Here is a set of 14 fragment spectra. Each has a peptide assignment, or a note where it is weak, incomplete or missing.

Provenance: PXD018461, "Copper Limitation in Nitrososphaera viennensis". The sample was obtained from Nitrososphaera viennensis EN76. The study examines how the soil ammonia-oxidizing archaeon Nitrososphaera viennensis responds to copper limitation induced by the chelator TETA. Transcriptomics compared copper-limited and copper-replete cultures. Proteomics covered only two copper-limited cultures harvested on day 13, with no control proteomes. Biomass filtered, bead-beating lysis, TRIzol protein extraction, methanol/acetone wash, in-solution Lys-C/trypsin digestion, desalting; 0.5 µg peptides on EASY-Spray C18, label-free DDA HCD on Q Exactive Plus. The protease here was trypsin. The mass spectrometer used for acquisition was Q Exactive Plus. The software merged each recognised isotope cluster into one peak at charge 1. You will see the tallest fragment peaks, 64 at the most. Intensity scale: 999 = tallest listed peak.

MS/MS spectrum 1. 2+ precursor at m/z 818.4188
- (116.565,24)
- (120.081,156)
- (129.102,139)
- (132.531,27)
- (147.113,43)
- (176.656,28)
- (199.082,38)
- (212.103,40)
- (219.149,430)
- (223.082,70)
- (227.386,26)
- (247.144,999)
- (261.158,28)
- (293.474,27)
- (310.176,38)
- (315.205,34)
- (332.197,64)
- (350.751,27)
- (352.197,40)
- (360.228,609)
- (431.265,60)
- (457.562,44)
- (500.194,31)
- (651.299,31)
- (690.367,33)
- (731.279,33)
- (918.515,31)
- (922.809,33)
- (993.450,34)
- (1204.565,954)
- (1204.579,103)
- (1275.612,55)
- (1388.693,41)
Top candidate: VFLAPNTSDSEVVEK via the M+1 peak
ID confidence: fairly high
Matched intensity: 84% | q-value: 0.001 | Order not shown by the fragments: V1-F2, P5-D9, S10-E14
Peaks accounted for: y1+ at 147.113; y6+ at 690.367; y11+ at 1204.565; y12+ at 1275.612; y13+ at 1388.693; b2+ at 247.144; b3+ at 360.228; b4+ at 431.265; y1-H2O+ at 129.102; a2+ at 219.149; internal-PN at 212.103; internal-FL at 261.158; internal-FLA at 332.197; imm F at 120.081

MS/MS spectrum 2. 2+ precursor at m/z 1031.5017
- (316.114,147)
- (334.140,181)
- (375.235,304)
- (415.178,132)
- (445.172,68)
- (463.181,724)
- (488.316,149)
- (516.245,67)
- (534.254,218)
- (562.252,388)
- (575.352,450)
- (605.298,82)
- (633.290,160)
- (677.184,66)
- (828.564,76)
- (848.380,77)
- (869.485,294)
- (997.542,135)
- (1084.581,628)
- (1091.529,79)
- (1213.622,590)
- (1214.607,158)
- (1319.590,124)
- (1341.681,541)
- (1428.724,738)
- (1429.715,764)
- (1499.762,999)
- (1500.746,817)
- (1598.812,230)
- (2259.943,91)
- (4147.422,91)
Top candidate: FGEEVASQESQFFSLISR via the M+1 peak
ID confidence: high
Matched intensity: 81% | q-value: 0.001 | Order not shown by the fragments: F1-E3, I16-R18
Peaks accounted for: y3+ at 375.235; y4+ at 488.316; y5+ at 575.352; y7+ at 869.485; y8+ at 997.542; y9+ at 1084.581; y10+ at 1213.622; y11+ at 1341.681; y12+ at 1428.724; y13+ at 1499.762; y14+ at 1598.812; b3+ at 334.140; b4+ at 463.181; b5+ at 562.252; b6+ at 633.290; b8+ at 848.380; b4-H2O+ at 445.172; a5+ at 534.254; internal-GEE at 316.114; y12+ iso1 at 1429.715

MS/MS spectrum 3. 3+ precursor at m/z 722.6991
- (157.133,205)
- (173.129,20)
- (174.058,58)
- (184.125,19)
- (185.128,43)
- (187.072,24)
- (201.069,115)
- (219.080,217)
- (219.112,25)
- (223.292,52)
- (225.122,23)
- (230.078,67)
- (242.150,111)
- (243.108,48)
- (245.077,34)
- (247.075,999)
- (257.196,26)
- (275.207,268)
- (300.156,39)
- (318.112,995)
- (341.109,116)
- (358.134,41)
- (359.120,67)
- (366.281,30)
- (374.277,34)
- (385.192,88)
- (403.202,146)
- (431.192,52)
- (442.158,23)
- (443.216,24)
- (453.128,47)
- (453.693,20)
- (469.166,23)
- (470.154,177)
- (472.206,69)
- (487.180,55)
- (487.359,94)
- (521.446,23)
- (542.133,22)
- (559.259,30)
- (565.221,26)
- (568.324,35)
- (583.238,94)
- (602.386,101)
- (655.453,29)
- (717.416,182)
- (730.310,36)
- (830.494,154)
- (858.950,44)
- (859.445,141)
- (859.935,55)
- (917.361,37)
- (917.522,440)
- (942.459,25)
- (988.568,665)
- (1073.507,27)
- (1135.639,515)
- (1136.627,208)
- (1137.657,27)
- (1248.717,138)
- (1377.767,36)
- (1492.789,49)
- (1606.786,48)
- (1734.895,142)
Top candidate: MDAIQNDELFASLDDLVKK via the M+1 peak
ID confidence: high
Matched intensity: 83% | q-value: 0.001 | Order not shown by the fragments: M1-D2
Peaks accounted for: y2+ at 275.207; y3+ at 374.277; y4+ at 487.359; y5+ at 602.386; y6+ at 717.416; y7+ at 830.494; y8+ at 917.522; y9+ at 988.568; y10+ at 1135.639; y10++ at 568.324; y11+ at 1248.717; y12+ at 1377.767; y13+ at 1492.789; y15+ at 1734.895; b2+ at 247.075; b3+ at 318.112; b4+ at 431.192; b5+ at 559.259; b8+ at 917.361; y2-H2O+ at 257.196; y15-H2O++ at 858.950; y15-NH3++ at 859.445; a2+ at 219.080; a4+ at 403.202; internal-AI-CO at 157.133; internal-AI at 185.128; internal-DA at 187.072; internal-FA at 219.112; internal-ND at 230.078; internal-IQ at 242.150; internal-QN at 243.108; internal-DE at 245.077; internal-DAI at 300.156; internal-NDE-H2O at 341.109; internal-QND at 358.134; internal-NDE at 359.120; internal-DDLV at 443.216; internal-NDEL at 472.206; internal-QNDE at 487.180

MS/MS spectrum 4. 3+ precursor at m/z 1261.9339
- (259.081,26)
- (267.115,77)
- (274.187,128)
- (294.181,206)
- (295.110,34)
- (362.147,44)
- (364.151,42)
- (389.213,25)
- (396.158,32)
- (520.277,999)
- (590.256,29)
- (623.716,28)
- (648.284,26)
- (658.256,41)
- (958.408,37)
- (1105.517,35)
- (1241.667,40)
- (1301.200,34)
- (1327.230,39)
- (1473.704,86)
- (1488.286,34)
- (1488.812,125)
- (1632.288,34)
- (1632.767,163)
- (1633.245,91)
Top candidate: MYTFDIADKESTFQIPVEREVEWFSVDPEFK via the M+1 peak
ID confidence: low
Close rivals: MYTFDIADKESTFQ(deam)IPVEREVEWFSVDPEFK [very low]
Peaks accounted for (first sequence): y2+ at 294.181; y4+ at 520.277; b2+ at 295.110; b3+ at 396.158; b5+ at 658.256; b27++ at 1632.288; a2+ at 267.115; internal-TFD at 364.151

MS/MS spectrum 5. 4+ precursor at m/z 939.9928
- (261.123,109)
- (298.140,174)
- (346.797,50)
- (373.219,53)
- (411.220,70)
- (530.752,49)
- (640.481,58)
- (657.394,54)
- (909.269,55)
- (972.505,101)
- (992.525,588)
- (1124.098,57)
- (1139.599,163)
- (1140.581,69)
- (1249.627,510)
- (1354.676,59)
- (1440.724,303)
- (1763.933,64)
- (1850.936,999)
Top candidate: KFPDAQIATYNPYLGIIPAEISDVFPASHNLTPR via the M+1 peak
ID confidence: low
Peaks accounted for: y9+ at 992.525; y10+ at 1139.599; y13+ at 1440.724; y17+ at 1850.936; y21++ at 1124.098; b3+ at 373.219; b9+ at 972.505; b11+ at 1249.627; internal-PY at 261.123; internal-PAE at 298.140; internal-IPAE at 411.220; internal-PYLGII at 657.394

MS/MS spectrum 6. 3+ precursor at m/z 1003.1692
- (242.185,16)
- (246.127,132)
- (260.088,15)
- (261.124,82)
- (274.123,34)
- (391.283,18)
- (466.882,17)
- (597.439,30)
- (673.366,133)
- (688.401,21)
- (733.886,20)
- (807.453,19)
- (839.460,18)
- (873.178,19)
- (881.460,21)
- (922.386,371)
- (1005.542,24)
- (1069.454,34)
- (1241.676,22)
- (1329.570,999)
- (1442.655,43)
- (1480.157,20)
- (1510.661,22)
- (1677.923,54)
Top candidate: KIAEFVGQDKYVSVLPYFPVC(cam)SSC(cam)GR via the M+1 peak
ID confidence: low
Peaks accounted for: y8+ at 922.386; y9+ at 1069.454; y11+ at 1329.570; y12+ at 1442.655; b2+ at 242.185; b6+ at 688.401; b15+ at 1677.923; b15++ at 839.460; internal-PY at 261.124

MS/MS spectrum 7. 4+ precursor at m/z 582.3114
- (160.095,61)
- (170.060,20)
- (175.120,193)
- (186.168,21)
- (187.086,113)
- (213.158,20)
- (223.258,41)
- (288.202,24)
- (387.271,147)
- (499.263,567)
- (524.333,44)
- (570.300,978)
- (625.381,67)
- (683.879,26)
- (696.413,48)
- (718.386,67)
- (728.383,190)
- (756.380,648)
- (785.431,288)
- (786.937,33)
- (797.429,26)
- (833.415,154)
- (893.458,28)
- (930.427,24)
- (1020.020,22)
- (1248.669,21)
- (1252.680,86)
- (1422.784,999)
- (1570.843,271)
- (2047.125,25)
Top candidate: RAGVDAWFGLGDRDLATHVLR via the M+1 peak
ID confidence: high
Matched intensity: 81% | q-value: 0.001 | Order not shown by the fragments: R1-D5, G9-L10, G11-L15
Peaks accounted for: y1+ at 175.120; y2+ at 288.202; y3+ at 387.271; y4+ at 524.333; y5+ at 625.381; y6+ at 696.413; y11+ at 1252.680; y13+ at 1422.784; y14++ at 785.431; b5+ at 499.263; b6+ at 570.300; b7+ at 756.380; a7+ at 728.383

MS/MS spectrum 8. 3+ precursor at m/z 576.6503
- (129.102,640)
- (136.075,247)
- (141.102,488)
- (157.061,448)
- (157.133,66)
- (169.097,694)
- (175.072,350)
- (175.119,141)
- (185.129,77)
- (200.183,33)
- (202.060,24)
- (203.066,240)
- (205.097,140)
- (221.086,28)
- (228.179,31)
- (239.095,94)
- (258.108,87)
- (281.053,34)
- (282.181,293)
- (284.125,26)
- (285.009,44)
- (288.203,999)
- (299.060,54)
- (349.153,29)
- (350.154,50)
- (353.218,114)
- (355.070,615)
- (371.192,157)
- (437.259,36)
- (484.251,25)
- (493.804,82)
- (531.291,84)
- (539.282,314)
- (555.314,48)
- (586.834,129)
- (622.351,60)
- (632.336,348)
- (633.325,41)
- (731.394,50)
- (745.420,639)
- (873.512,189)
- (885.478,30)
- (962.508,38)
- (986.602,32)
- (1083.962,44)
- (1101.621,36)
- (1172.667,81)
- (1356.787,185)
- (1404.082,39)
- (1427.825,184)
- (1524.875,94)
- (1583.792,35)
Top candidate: SDPALAADIKLTQDLR via the M+1 peak
ID confidence: high
Matched intensity: 69% | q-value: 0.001 | Order not shown by the fragments: S1-D2, Q13-D14
Peaks accounted for: y1+ at 175.119; y2+ at 288.203; y4+ at 531.291; y5+ at 632.336; y6+ at 745.420; y7+ at 873.512; y7++ at 437.259; y8+ at 986.602; y8++ at 493.804; y9+ at 1101.621; y10+ at 1172.667; y10++ at 586.834; y11++ at 622.351; y12+ at 1356.787; y13+ at 1427.825; y14+ at 1524.875; b2+ at 203.066; a2+ at 175.072; internal-PA-CO at 141.102; internal-AL-CO at 157.133; internal-PA at 169.097; internal-AL at 185.129; internal-AAD at 258.108; internal-PAL at 282.181; internal-DPA at 284.125; internal-PALA at 353.218; internal-LAAD at 371.192; internal-PALAAD at 539.282

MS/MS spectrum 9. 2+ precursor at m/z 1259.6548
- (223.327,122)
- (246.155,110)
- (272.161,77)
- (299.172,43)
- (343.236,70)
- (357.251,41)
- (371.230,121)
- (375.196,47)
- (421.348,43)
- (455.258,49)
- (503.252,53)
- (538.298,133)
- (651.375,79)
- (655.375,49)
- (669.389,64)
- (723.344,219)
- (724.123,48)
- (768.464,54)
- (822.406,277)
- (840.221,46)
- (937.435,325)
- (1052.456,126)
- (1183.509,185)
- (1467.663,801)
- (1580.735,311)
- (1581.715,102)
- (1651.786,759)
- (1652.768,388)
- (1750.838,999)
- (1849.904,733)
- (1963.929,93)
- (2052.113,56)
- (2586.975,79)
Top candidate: TLGVGQIVVALNK(ac)MDDVGYQEAR
ID confidence: fairly high
Matched intensity: 82% | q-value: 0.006 | Order not shown by the fragments: T1-G3, G5-I7, N12-K13, G18-Y19, A22-R23
Peaks accounted for: y2+ at 246.155; y3+ at 375.196; y4+ at 503.252; y6+ at 723.344; y7+ at 822.406; y8+ at 937.435; y9+ at 1052.456; y10+ at 1183.509; y12+ at 1467.663; y13+ at 1580.735; y14+ at 1651.786; y15+ at 1750.838; y16+ at 1849.904; b3+ at 272.161; b4+ at 371.230; b7+ at 669.389; b8+ at 768.464; b6-H2O+ at 538.298; b7-H2O+ at 651.375; internal-GQI at 299.172

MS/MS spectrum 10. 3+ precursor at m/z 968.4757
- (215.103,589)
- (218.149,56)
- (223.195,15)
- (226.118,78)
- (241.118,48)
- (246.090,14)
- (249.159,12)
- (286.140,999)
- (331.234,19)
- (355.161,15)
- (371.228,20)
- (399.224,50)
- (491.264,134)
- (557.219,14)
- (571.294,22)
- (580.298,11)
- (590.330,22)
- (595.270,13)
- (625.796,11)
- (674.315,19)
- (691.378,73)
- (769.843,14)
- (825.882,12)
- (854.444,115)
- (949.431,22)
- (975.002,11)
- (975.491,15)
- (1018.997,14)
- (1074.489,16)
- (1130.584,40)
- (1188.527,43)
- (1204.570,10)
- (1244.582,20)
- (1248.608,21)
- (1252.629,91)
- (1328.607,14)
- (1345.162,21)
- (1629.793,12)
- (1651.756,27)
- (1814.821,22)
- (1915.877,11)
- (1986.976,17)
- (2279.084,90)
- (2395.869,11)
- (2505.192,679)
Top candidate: DVALPQESDDRVFNWYLYTVC(cam)LAK via the M+1 peak
ID confidence: medium
Close rivals: DVALPQ(deam)ESDDRVFNWYLYTVC(cam)LAK [very low]; DVALPQESDDRVFN(deam)WYLYTVC(cam)LAK [very low]
Peaks accounted for (first sequence): y2+ at 218.149; y3+ at 331.234; y4+ at 491.264; y5+ at 590.330; y6+ at 691.378; y7+ at 854.444; y9+ at 1130.584; y18+ at 2279.084; b2+ at 215.103; b3+ at 286.140; b4+ at 399.224; a4+ at 371.228; internal-PQ at 226.118; internal-PQE at 355.161; internal-PQESD at 557.219

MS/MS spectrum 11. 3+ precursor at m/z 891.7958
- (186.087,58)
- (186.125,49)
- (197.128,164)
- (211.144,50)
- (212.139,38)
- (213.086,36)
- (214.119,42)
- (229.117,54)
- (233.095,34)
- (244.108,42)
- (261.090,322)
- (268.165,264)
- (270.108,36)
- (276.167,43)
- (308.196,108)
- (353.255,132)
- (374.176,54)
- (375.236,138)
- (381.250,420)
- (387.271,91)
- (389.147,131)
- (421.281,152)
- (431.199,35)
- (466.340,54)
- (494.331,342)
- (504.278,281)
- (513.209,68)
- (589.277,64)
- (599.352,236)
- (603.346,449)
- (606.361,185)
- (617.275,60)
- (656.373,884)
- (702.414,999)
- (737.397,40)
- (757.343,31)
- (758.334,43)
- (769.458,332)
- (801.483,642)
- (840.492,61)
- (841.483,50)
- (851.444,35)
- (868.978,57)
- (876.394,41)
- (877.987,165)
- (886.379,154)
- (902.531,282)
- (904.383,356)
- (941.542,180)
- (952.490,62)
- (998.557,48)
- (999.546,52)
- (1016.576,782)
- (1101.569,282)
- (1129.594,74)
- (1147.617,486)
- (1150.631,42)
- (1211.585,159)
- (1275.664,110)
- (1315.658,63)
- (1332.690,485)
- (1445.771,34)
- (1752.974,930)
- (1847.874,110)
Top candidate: MELGWGTEP(ox)PLLGQMNTVVVEVTR via the M+1 peak
ID confidence: low
Close rivals: MELGWGTEPP(ox)LLGQMNTVVVEVTR via the M+1 peak [low]
Peaks accounted for (first sequence): y2+ at 276.167; y3+ at 375.236; y4+ at 504.278; y5+ at 603.346; y6+ at 702.414; y7+ at 801.483; y8+ at 902.531; y9+ at 1016.576; y10+ at 1147.617; y11+ at 1275.664; y12+ at 1332.690; y13+ at 1445.771; b2+ at 261.090; b3+ at 374.176; b4+ at 431.199; b5+ at 617.275; b8+ at 904.383; y9-H2O+ at 998.557; y9-NH3+ at 999.546; y10-H2O+ at 1129.594; y12-NH3+ at 1315.658; b7-H2O+ at 757.343; b8-H2O+ at 886.379; a2+ at 233.095; a5+ at 589.277; a8+ at 876.394; internal-GQ at 186.087; internal-PL at 211.144; internal-VE at 229.117; internal-GW at 244.108; internal-PLLG at 381.250

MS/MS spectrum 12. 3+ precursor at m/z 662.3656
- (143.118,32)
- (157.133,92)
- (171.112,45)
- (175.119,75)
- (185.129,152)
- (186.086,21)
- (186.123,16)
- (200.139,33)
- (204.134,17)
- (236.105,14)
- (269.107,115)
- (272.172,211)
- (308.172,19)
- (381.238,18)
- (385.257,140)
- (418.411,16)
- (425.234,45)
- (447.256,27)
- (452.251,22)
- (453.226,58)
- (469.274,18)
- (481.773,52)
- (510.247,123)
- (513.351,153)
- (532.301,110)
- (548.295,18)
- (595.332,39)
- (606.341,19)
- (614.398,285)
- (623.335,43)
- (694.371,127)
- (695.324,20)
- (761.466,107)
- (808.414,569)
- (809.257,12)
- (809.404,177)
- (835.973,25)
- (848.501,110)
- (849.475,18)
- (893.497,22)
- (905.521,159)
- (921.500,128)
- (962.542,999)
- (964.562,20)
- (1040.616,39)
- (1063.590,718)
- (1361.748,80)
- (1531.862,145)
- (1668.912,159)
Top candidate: IAMHGLANITGGSFTKLPR via the M+1 peak
ID confidence: high
Matched intensity: 91% | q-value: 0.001 | Order not shown by the fragments: I1-A2
Peaks accounted for: y1+ at 175.119; y2+ at 272.172; y3+ at 385.257; y4+ at 513.351; y5+ at 614.398; y6+ at 761.466; y6++ at 381.238; y7+ at 848.501; y8+ at 905.521; y9+ at 962.542; y9++ at 481.773; y10+ at 1063.590; y10++ at 532.301; y13+ at 1361.748; y15+ at 1531.862; y16+ at 1668.912; b2+ at 185.129; b4+ at 453.226; b5+ at 510.247; b6+ at 623.335; b7+ at 694.371; b8+ at 808.414; b9+ at 921.500; b9-H2O++ at 452.251; a2+ at 157.133; a4+ at 425.234; a9+ at 893.497; internal-GL-CO at 143.118; internal-GL at 171.112; internal-AN at 186.086; internal-MH at 269.107; internal-HGL at 308.172

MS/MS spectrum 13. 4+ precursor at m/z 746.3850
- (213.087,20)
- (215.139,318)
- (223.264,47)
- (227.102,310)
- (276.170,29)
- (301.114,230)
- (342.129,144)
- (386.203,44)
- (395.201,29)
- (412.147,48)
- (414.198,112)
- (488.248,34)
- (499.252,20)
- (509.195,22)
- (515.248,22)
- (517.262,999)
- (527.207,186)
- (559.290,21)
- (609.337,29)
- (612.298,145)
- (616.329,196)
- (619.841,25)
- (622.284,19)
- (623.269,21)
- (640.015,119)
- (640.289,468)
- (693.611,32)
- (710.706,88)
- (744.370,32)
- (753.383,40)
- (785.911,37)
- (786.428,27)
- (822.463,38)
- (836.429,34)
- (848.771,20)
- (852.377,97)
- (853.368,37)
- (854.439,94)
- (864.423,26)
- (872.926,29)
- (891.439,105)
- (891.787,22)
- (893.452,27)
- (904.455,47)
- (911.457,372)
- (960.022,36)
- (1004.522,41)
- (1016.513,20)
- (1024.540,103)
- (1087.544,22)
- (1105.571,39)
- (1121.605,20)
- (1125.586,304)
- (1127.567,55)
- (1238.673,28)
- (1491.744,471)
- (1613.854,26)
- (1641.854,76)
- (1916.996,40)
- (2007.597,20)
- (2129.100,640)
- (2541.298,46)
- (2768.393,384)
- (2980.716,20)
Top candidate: ITPENGQ(deam)IPDFKAGQFLTIGTHVPSEGK
ID confidence: low
Close rivals: ITPEN(deam)GQIPDFKAGQFLTIGTHVPSEGK [low]
Peaks accounted for (first sequence): y5+ at 517.262; y6+ at 616.329; y7+ at 753.383; y9+ at 911.457; y10+ at 1024.540; y11+ at 1125.586; y12+ at 1238.673; y12++ at 619.841; y15++ at 785.911; y16+ at 1641.854; y18+ at 1916.996; y19++ at 1016.513; y21++ at 1121.605; y26+ at 2768.393; b2+ at 215.139; b6+ at 612.298; b16++ at 872.926; b20+ at 2129.100; y5-H2O+ at 499.252; y9-H2O+ at 893.452; b16-NH3++ at 864.423; internal-PD at 213.087; internal-PE at 227.102; internal-FK at 276.170; internal-ENG at 301.114; internal-GTHV at 395.201; internal-NGQ(deam)I at 414.198; internal-PDFK at 488.248; internal-PENGQ(deam) at 527.207; internal-PDFKA at 559.290; internal-PENGQ(deam)I at 640.289

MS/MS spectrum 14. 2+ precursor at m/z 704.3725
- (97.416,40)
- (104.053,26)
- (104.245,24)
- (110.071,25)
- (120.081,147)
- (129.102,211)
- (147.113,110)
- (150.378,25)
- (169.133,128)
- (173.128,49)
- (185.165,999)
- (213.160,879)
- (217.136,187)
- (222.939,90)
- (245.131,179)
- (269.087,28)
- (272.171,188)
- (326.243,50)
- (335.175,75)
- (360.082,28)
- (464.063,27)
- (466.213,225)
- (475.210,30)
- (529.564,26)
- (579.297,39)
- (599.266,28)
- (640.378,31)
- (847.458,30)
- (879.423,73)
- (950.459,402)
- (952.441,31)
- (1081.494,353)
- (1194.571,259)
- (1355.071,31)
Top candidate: LVIMANWIMGMK via the M+1 peak
ID confidence: high
Matched intensity: 80% | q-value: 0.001 | Order not shown by the fragments: L1-V2, N6-W7, G10-M11
Peaks accounted for: y1+ at 147.113; y3+ at 335.175; y4+ at 466.213; y5+ at 579.297; y7+ at 879.423; y8+ at 950.459; y9+ at 1081.494; y10+ at 1194.571; b2+ at 213.160; b3+ at 326.243; y1-H2O+ at 129.102; a2+ at 185.165; internal-IM-CO at 217.136; internal-IM at 245.131; imm M at 104.053